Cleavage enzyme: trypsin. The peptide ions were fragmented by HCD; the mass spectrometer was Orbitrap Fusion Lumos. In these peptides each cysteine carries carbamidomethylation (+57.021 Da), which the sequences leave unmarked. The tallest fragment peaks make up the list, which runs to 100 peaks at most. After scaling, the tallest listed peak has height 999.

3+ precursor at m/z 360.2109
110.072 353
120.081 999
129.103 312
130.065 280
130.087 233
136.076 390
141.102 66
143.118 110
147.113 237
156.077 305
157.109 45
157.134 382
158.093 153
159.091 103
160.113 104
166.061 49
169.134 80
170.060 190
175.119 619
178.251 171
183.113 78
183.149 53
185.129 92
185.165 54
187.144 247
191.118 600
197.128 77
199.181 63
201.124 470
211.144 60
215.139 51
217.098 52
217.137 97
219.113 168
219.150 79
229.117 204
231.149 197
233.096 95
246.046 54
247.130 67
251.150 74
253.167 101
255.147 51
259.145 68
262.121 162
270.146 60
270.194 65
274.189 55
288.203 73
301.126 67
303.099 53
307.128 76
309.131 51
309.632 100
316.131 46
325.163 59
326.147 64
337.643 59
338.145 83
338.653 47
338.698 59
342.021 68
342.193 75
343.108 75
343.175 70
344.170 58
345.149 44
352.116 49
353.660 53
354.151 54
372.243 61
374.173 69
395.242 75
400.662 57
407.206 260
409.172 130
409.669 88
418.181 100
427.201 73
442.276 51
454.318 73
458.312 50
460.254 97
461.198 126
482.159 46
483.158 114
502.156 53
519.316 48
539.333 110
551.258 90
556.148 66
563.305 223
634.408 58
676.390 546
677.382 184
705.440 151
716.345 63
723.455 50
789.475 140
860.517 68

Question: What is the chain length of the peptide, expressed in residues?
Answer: Number of residues: 10.

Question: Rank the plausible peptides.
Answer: AFAIIRPPGH
Posterior probability: 99%

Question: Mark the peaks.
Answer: {"imm H": 110.072, "imm F": 120.081, "y1+": 156.077, "a2+": 191.118, "b2+": 219.113, "y6++": 338.698, "y7++": 395.242, "y4+": 407.206, "internal AIIR": 454.318, "y5+": 563.305, "y6+": 676.390, "y7+": 789.475, "y8+": 860.517}

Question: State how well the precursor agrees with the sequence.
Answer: Using the theoretical m/z of 360.2101, one obtains an error of +2.3 ppm.